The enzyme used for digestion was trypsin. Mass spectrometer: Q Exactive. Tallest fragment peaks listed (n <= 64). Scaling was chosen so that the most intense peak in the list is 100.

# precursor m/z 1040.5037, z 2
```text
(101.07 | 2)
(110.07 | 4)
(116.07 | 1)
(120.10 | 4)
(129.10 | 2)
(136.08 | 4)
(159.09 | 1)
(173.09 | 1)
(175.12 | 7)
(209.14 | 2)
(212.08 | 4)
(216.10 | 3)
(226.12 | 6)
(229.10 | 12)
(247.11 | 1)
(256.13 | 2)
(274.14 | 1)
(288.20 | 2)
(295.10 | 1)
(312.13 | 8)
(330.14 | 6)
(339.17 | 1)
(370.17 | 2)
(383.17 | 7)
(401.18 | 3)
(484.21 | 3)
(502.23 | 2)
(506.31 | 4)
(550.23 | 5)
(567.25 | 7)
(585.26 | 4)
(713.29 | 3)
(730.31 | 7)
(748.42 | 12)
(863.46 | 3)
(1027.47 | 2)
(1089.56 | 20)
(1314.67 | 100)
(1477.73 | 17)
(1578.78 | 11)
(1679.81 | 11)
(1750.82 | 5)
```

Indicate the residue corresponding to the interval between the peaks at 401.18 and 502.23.
Delta = 101.05; match: threonine (T) (residue mass 101.05).

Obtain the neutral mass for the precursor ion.
The m/z less the proton mass (1.00728), all multiplied by 2, is 2078.993 Da.

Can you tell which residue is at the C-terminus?
Arginine, R.

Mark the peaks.
175.12 = y1+, 288.20 = y2+, 506.31 = y4+, 863.46 = y7+, 1089.56 = y9+, 1314.67 = y11+, 1477.73 = y12+, 1578.78 = y13+, 1679.81 = y14+, 229.10 = b2+, 330.14 = b3+, 401.18 = b4+, 502.23 = b5+, 312.13 = b3-H2O+, 383.17 = b4-H2O+, 484.21 = b5-H2O+, 585.26 = b6-H2O+, 173.09 = TA internal, 216.10 = NT internal, 226.12 = PQ internal, 256.13 = TAT-H2O internal, 274.14 = TAT internal, 101.07 = Q immonium, 136.08 = Y immonium

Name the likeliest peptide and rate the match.
NNTATTYPQPEDLEAFIR (near certain, 99%)

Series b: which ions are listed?
b2, b3, b4 and b5.

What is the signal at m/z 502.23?
m/z 502.23 is b5+: the first 5 residues (NNTAT), charge 1+.

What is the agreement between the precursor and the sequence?
Theoretical m/z = 1040.5027, thus error = +0.9 ppm.